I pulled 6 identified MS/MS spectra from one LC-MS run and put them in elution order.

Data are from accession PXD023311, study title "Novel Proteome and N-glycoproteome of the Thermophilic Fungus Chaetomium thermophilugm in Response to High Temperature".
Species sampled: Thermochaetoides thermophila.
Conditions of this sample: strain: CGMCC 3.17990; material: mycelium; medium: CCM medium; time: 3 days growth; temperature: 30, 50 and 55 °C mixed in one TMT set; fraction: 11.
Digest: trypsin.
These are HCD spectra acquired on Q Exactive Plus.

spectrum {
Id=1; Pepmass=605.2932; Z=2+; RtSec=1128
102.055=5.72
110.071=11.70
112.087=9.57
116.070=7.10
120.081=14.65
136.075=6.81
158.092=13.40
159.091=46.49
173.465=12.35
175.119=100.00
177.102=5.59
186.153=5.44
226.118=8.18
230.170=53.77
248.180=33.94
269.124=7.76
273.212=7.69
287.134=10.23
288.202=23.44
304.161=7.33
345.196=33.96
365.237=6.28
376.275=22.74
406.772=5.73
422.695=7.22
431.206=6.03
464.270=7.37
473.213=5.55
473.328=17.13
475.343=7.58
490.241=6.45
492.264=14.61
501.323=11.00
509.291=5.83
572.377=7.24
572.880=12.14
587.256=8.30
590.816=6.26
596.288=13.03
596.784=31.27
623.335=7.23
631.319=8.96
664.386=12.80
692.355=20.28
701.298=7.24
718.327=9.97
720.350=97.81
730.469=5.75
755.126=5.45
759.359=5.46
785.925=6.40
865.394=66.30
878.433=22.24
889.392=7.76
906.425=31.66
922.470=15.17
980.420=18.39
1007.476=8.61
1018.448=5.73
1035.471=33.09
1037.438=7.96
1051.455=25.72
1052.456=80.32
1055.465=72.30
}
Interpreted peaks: y1 = 175.119; y2 = 304.161; y3 = 490.241; y5 = 718.327; y6 = 865.394; b1 = 345.196; b2 = 492.264; b4 = 720.350; b5 = 906.425; b6 = 1035.471; y1-17 = 158.092; y2-17 = 287.134; y3-17 = 473.213; y4-17 = 587.256; y5-17 = 701.298; b6-17 = 1018.448; a2 = 464.270; a4 = 692.355; a5 = 878.433; a6 = 1007.476; parent-18(2+) = 596.288; parent-17(2+) = 596.784; immonium E = 102.055; immonium R-17 = 112.087; immonium F = 120.081; immonium W = 159.091; intact tag = 230.170
Top hit: (tmt)-DFNNWER 0.98
Calculated monoisotopic mass: 1208.5777 Da
Explained intensity: 57%
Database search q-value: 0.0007
Residues the ladder does not order: none

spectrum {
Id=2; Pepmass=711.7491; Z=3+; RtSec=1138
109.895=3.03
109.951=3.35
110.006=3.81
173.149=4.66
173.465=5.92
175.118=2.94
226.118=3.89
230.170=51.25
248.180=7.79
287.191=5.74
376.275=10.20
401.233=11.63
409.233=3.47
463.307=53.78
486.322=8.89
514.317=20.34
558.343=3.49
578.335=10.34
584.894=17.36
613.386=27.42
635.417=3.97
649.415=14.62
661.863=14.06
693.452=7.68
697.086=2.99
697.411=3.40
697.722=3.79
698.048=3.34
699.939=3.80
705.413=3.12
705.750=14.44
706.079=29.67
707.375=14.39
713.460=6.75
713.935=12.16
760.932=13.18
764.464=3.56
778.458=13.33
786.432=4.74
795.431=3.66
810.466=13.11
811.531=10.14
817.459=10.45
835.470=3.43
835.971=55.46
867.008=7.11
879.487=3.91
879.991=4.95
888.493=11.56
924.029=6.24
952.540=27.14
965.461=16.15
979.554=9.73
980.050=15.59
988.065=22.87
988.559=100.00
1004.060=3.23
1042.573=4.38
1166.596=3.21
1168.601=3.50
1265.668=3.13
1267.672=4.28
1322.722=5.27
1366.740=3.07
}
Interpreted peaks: y1 = 376.275; y2 = 463.307; y3 = 578.335; y4 = 707.375; y6 = 965.461; y7 = 1322.722; y7(2+) = 661.863; y9(2+) = 760.932; y10(2+) = 810.466; y11(2+) = 867.008; y12(2+) = 924.029; b1 = 287.191; b2 = 401.233; b3 = 514.317; b4 = 613.386; b6 = 811.531; b7(2+) = 584.894; b8(2+) = 649.415; b9(2+) = 713.935; b10(2+) = 778.458; b11(2+) = 835.971; b12(2+) = 879.487; a3 = 486.322; parent-18(3+) = 705.750; parent-17(3+) = 706.079; intact tag = 230.170; b12(2+) M+1 = 879.991
Top hit: (tmt)-GNLVVVK(tmt)EEEDSK(tmt) 0.99
Calculated monoisotopic mass: 2132.2297 Da
Explained intensity: 59%
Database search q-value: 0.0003
Residues the ladder does not order: none

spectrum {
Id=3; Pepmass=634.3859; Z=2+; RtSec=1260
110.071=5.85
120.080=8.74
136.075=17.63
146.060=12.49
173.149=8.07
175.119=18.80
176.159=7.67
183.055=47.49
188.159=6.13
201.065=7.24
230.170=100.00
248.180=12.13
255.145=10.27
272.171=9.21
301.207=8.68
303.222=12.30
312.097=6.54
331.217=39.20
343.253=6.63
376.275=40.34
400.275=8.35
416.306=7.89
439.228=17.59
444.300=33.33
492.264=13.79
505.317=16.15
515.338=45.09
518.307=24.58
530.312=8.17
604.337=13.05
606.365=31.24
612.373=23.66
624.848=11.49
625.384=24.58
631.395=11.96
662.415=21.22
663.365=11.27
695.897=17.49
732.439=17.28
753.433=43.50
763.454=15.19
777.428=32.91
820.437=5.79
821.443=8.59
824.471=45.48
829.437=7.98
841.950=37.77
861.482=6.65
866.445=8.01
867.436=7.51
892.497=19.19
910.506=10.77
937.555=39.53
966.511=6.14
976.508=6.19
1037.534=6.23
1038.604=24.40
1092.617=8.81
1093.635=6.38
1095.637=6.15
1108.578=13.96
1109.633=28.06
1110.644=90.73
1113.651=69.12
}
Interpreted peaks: y1 = 376.275; y2 = 505.317; y3 = 606.365; y4 = 753.433; y5 = 824.471; y6 = 937.555; b1 = 331.217; b2 = 444.300; b3 = 515.338; b5 = 763.454; b6 = 892.497; a1 = 303.222; a2 = 416.306; parent-18(2+) = 625.384; immonium F = 120.080; intact tag = 230.170
Top hit: (tmt)-TLAFTEK(tmt) 0.99
Calculated monoisotopic mass: 1266.7589 Da
Explained intensity: 40%
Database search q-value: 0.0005
Residues the ladder does not order: none

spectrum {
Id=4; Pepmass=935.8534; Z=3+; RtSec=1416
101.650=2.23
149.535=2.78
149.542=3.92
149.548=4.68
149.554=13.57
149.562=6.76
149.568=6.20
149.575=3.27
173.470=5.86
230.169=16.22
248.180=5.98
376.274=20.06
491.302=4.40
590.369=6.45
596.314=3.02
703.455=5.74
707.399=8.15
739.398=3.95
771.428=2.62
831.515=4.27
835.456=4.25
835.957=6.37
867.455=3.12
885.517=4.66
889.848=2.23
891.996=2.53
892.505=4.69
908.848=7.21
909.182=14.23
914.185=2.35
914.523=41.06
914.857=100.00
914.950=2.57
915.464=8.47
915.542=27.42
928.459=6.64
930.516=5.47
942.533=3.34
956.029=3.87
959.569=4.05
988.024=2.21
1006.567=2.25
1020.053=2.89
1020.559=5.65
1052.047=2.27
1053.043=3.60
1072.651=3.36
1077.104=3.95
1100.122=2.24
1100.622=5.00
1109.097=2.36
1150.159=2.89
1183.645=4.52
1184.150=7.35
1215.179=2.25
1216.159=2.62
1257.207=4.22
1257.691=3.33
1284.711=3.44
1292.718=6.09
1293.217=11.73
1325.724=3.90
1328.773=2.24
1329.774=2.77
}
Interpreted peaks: y1 = 376.274; y2 = 491.302; y3 = 590.369; y4 = 703.455; y5 = 831.515; y6 = 959.569; y7 = 1072.651; y9 = 1328.773; y15(2+) = 1100.122; y17(2+) = 1215.179; b9(2+) = 739.398; b11(2+) = 867.455; b13(2+) = 988.024; b14(2+) = 1052.047; y6-17 = 942.533; y11-17(2+) = 892.505; parent-64(3+) = 914.523; intact tag = 230.169; parent-64(3+) M+1 = 914.857; y15(2+) M+1 = 1100.622; y9 M+1 = 1329.774
Top hit: (tmt)-M(ox)MVGNNLK(tmt)DQQLQQIVDK(tmt) 0.90; else (tmt)-MM(ox)VGNNLK(tmt)DQQLQQIVDK(tmt) 0.05
The peaks do not settle the modification site.
Calculated monoisotopic mass: 2804.5497 Da
Explained intensity: 50%
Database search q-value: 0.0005
Residues the ladder does not order: M2-V3, G4-D9

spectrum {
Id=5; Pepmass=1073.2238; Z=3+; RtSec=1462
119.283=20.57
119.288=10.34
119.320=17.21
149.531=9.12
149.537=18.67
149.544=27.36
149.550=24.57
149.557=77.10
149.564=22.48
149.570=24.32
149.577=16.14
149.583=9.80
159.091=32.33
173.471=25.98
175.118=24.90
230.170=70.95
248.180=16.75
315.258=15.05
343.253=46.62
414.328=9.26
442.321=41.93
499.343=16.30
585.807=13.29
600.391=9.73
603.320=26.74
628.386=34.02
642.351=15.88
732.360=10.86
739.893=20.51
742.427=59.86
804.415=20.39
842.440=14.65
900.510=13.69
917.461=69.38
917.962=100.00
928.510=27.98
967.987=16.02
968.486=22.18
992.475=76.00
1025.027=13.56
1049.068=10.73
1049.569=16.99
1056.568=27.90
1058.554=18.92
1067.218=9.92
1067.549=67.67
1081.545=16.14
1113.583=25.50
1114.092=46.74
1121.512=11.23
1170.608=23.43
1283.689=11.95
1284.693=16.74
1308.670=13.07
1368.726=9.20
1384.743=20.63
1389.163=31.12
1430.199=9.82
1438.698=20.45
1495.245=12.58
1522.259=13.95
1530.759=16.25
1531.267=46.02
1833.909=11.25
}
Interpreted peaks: y1 = 175.118; y5 = 603.320; y6 = 732.360; y8 = 992.475; y9 = 1121.512; y10(2+) = 739.893; y11(2+) = 804.415; y13 = 1833.909; y13(2+) = 917.461; y14(2+) = 967.987; y16(2+) = 1081.545; b1 = 343.253; b2 = 442.321; b3 = 499.343; b4 = 628.386; b5 = 742.427; b6 = 928.510; b7 = 1056.568; b8 = 1170.608; b9 = 1283.689; b10 = 1384.743; b14(2+) = 1049.068; b15(2+) = 1113.583; b22(2+) = 1522.259; a1 = 315.258; a2 = 414.328; a4 = 600.391; a6 = 900.510; parent-18(3+) = 1067.218; parent-17(3+) = 1067.549; internal PEEK(tmt)E = 842.440; immonium W = 159.091; intact tag = 230.170; y13(2+) M+1 = 917.962; y14(2+) M+1 = 968.486; b14(2+) M+1 = 1049.569; b15(2+) M+1 = 1114.092; b9 M+1 = 1284.693
Top hit: (tmt)-LVGENWQNLTPEEK(tmt)EPYETQAQR 0.99
Calculated monoisotopic mass: 3216.6457 Da
Explained intensity: 67%
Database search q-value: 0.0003
Residues the ladder does not order: P11-E12, P16-Y17, T19-Q22

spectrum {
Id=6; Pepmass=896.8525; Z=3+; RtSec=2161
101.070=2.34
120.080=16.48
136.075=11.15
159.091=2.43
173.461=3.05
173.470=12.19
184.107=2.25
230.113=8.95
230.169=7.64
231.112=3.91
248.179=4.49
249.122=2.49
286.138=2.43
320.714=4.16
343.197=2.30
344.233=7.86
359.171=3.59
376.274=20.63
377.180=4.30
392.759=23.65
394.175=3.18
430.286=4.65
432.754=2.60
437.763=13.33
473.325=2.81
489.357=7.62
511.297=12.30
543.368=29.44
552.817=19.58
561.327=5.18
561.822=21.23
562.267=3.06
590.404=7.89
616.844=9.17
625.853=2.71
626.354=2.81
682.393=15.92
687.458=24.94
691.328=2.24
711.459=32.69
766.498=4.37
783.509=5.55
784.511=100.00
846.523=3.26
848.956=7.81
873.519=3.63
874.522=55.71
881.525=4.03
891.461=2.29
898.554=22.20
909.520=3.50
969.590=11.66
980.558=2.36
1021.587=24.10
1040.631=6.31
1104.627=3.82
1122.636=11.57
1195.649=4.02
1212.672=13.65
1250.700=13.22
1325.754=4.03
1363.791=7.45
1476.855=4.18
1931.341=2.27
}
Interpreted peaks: y1 = 376.274; y2 = 489.357; y3 = 590.404; y4 = 687.458; y4(2+) = 344.233; y5 = 784.511; y5(2+) = 392.759; y6 = 898.554; y7 = 969.590; y8 = 1040.631; y10 = 1212.672; y11 = 1325.754; b2 = 430.286; b3 = 543.368; b5 = 711.459; b6 = 874.522; b7 = 1021.587; b8 = 1122.636; b9 = 1250.700; b10 = 1363.791; b11 = 1476.855; y5-18 = 766.498; y6-17 = 881.525; y10-17 = 1195.649; b8-18 = 1104.627; a6 = 846.523; internal TQ = 230.113; internal FT-18 = 231.112; internal FT = 249.122; internal IGD = 286.138; internal TQL = 343.197; internal FTQ-18 = 359.171; internal FTQ = 377.180; immonium Q = 101.070; immonium F = 120.080; immonium Y = 136.075; intact tag = 230.169
Top hit: (tmt)-SILPAYFTQLIGDAANPPTLK(tmt) 0.99
Calculated monoisotopic mass: 2687.5304 Da
Explained intensity: 75%
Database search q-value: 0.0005
Residues the ladder does not order: S1-I2, P4-A5, G12-D13